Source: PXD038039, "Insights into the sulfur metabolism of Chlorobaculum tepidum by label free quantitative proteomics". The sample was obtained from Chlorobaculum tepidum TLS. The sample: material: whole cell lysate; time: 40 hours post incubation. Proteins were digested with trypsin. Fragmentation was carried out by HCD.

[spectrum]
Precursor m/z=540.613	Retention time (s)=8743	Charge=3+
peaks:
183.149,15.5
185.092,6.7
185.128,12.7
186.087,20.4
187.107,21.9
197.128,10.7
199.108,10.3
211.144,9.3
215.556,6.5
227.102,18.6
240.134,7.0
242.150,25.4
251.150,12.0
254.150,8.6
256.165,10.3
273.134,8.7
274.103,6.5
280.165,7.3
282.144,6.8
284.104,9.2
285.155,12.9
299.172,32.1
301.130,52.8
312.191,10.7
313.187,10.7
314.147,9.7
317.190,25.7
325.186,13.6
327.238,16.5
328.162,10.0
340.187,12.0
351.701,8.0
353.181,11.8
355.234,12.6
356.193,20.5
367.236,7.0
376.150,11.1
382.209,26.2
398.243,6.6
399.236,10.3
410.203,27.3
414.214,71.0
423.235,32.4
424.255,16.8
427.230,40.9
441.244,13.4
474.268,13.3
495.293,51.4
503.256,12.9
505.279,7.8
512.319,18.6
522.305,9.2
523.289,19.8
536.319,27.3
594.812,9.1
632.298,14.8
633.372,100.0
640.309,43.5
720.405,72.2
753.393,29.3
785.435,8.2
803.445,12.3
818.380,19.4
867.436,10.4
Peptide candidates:
1. YHLPELM[Oxidation]SPLTFR (0.99)
Chemical formula: C75H114N18O20S | Matched intensity: 42% | Bond coverage: 8 of 12 | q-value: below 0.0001 | Protein match: Ribosomal RNA small subunit methyltransferase E (CT2005, Q8KAZ3) | Taxon: Chlorobaculum tepidum | Order not fixed by the main ion series: Y1-H2, P4-E5, T11-R13
Fragment annotation:
y3 423.235
y4 536.319
y5 633.372
y5^2 317.190
y6 720.405
y7 867.436
b2 301.130
b3 414.214
b5 640.309
b6 753.393
y6-H2O^2 351.701
y7-CH4SO 803.445
y10-H2O^2 594.812
a2 273.134
PLT internal 312.191
LPE internal 340.187